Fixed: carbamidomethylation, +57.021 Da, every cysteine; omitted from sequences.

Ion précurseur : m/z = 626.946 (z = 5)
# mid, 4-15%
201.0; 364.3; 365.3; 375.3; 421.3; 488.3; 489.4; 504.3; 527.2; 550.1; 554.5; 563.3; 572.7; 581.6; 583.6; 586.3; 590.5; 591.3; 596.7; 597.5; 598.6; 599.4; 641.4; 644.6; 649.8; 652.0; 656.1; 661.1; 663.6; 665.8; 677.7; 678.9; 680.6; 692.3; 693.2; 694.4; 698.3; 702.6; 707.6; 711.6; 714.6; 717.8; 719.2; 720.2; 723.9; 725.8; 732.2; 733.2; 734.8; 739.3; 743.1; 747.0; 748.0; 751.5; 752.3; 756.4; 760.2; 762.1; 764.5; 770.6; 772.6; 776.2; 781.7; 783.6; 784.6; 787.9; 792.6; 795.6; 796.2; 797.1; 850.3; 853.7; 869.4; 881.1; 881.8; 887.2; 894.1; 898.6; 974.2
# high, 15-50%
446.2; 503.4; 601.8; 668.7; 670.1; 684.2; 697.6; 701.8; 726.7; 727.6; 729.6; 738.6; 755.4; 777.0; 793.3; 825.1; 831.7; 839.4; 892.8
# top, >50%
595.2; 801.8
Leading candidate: DLVKAIDYYQRSLTEHRTPDILSRLK
Estimated probability: 0.99
Modified residues: none; Formula: C139H228N40O42; Theoretical neutral mass: 3129.6935 Da; Intensity explained: 27%; From protein: Heat shock protein sti1 homolog (sti1, Q9USI5); Order not fixed by the main ion series: D1-K4, I6-D7, Y8-S12, L13-E15, H16-D20, S23-K26
Peak labels: 503.4 is y4+, 729.6 is y6+, 892.8 is y22+++, 527.2 is b5+, 755.4 is b7+, 726.7 is b12++, 898.6 is b15++, 801.8 is b20+++, 839.4 is b21+++, 711.6 is y6-H2O+, 825.1 is b14-H2O++, 783.6 is b13++ or y13++, 504.3 is y4+ isotope, 756.4 is b7+ isotope

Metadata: Taxonomy: Schizosaccharomyces pombe OY26. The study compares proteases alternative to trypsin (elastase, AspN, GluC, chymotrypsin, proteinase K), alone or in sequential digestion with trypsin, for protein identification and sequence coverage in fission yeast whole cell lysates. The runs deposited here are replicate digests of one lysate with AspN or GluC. Experimental condition: strain: oy26; material: whole cell lysate; extract: in-gel digest with AspN. Protease used: Asp-N. Setup: LTQ Orbitrap Elite, CID. MS2 resolution: low (0.5 m/z tolerance).